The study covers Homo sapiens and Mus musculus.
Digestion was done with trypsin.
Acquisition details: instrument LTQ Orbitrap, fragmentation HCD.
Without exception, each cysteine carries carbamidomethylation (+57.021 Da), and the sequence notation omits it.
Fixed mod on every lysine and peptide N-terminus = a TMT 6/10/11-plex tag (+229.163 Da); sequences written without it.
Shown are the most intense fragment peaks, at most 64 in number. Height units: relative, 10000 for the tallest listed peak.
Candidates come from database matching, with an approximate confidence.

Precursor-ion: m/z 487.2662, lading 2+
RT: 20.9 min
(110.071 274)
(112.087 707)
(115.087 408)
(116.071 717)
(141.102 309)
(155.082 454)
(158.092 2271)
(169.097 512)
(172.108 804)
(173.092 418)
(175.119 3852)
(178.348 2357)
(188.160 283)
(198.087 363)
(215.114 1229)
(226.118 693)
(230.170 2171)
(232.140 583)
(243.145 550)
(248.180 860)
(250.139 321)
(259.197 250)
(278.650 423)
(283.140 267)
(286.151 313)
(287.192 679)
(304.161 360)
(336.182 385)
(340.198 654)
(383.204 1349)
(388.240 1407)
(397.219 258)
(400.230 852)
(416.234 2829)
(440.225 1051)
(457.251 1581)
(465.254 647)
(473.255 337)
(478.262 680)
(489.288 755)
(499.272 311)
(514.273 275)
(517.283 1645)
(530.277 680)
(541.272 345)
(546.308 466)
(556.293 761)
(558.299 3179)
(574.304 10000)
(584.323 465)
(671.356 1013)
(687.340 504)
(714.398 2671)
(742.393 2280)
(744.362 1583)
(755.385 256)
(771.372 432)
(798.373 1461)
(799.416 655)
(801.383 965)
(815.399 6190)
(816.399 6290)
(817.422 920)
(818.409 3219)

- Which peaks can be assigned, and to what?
  112.087 -> immonium R-NH3, 141.102 -> PA-CO internal, 155.082 -> GP internal, 158.092 -> y1-NH3, 169.097 -> PA internal, 175.119 -> y1, 215.114 -> y2-NH3, 226.118 -> GPA internal, 230.170 -> whole tag, 232.140 -> y2, 259.197 -> a1, 283.140 -> GPAG internal, 286.151 -> y3-NH3, 287.192 -> b1, 383.204 -> y4-NH3, 388.240 -> a2, 400.230 -> y4, 416.234 -> b2, 440.225 -> y5-NH3, 457.251 -> y5, 478.262 -> prec-H2O²⁺, 489.288 -> a3, 499.272 -> b3-H2O, 517.283 -> b3, 541.272 -> y6-NH3, 546.308 -> a4, 556.293 -> b4-H2O, 558.299 -> y6, 574.304 -> b4, 671.356 -> b5, 687.340 -> y7, 714.398 -> a6, 742.393 -> b6, 799.416 -> b7

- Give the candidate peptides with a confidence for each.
  GETGPAGR
Posterior probability: 99%
Alternative assignments: n/a

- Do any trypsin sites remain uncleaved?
  No.

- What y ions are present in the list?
  y1, y2, y4, y5, y6 and y7.